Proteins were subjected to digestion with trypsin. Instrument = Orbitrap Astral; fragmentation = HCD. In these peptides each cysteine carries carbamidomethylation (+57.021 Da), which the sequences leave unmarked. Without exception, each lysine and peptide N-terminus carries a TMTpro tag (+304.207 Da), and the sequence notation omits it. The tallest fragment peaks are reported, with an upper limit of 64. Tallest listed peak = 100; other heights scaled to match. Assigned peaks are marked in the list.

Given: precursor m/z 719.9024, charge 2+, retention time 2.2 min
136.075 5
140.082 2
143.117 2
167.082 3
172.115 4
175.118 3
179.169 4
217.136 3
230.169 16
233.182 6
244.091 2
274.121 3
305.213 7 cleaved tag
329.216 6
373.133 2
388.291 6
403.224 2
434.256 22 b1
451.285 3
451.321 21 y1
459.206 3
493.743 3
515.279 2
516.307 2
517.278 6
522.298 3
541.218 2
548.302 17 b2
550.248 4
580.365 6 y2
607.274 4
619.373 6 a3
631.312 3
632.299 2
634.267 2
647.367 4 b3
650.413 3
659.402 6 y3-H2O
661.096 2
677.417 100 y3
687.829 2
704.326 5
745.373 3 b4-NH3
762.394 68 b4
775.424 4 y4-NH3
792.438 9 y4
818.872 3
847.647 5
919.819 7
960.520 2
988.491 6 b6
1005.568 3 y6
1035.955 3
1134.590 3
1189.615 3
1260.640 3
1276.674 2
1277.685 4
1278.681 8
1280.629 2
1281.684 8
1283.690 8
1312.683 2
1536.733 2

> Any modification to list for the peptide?
No modifications to list.

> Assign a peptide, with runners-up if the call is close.
ENVDPEK - 99%